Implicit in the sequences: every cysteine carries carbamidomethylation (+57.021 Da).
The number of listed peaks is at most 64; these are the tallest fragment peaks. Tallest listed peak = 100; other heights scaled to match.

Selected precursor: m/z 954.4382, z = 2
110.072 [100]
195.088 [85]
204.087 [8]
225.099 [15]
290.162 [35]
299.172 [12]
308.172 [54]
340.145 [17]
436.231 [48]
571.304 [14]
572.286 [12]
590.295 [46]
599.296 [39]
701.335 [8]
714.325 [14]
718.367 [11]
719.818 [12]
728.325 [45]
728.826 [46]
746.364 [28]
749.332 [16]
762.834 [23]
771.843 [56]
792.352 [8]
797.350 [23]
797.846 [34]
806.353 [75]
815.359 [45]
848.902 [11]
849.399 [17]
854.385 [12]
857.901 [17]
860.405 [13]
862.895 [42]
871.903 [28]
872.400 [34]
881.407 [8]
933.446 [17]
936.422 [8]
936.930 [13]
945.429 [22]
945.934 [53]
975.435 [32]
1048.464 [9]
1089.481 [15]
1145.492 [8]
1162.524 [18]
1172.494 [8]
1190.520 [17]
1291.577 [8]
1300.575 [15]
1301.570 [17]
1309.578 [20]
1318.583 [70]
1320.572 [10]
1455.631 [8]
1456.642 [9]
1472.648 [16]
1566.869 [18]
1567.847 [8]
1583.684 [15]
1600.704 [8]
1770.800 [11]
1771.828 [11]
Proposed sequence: HGIQYFNN(deam)NTQHSSLF
Certainty: 98%
Alternative assignments: n/a
Elemental formula: C85H118N24O27
Theoretical neutral mass: 1906.8598 Da
Precursor mass error: +1.1 ppm
Matched intensity: 83%
Protein match: Kininogen-1 (KNG1, P01042)
Taxon: Homo sapiens
Measured neutral mass: 1906.862 Da
Assignments: H immonium (110.072), b2 (195.088), HS internal (225.099), b3-18 (290.162), GIQ internal (299.172), b3 (308.172), b4 (436.231), a5 (571.304), y5-18 (572.286), y5 (590.295), b5 (599.296), a6 (718.367), b12-17(2+) (719.818), b12(2+) (728.325), b12(2+) isotope (728.826), b6 (746.364), b13-18(2+) (762.834), b13(2+) (771.843), b14-18(2+) (806.353), b14(2+) (815.359), b7 (860.405), b15-18(2+) (862.895), b15(2+) (871.903), b15(2+) isotope (872.400), y8 (933.446), p-18(2+) (945.429), p-17(2+) (945.934), b8 (975.435), y9 (1048.464), b9 (1089.481), y10-17 (1145.492), y10 (1162.524), b10 (1190.520), y11-18 (1291.577), b11-18 (1300.575), b11-18 isotope (1301.570), y11 (1309.578), b11 (1318.583), b12 (1455.631), b12 isotope (1456.642), y12 (1472.648), y13-17 (1583.684), y13 (1600.704), y15 (1770.800)

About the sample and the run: Organism(s): Homo sapiens. The technique used to fragment the peptides was HCD.